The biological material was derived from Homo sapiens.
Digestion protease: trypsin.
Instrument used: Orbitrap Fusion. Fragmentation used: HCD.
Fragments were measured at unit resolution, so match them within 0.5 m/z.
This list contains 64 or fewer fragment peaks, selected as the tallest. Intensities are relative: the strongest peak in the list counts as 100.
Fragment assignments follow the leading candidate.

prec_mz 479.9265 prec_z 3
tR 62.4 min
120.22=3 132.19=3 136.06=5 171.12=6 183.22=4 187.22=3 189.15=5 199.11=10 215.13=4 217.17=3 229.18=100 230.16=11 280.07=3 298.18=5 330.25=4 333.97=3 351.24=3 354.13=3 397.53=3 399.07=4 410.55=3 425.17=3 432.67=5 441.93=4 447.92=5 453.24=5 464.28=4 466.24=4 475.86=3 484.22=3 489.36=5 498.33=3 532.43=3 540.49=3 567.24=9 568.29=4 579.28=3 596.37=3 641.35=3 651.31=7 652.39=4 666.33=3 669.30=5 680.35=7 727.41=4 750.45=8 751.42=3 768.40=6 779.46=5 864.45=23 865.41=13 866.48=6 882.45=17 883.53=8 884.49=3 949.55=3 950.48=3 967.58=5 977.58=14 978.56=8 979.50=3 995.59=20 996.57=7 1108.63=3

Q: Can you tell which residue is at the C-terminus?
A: Leucine or isoleucine, written L/I.

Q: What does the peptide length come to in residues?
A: Residue count: 13.

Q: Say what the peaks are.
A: y1 +L = 132.19; y2 +P = 229.18; y3 +T = 330.25; b2 +ES = 217.17; b6 = 669.30; b7 +V = 768.40; b8 +N = 882.45; b8 2+ = 441.93; b9 +L = 995.59; b9 2+ = 498.33; b10 +I = 1108.63; b2-H2O = 199.11; b3-H2O = 298.18; b6-H2O = 651.31; b8-H2O = 864.45; b9-H2O = 977.58; a2 = 189.15; b6-H2O M+1 = 652.39; b8-H2O M+1 = 865.41; b8 M+1 = 883.53; b9-H2O M+1 = 978.56; b9 M+1 = 996.57

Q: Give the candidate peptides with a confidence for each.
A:
  ESVTDHVNLITPL - very high, 99%

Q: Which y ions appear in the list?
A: y1, y2 and y3.

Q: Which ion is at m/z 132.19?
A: That's y1 at m/z 132.19, in other words the last residue (L), charge 1+.

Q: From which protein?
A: Serum amyloid P-component (APCS, P02743), residues 33 to 45.

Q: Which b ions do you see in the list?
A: b2, b6, b7, b8, b9 and b10.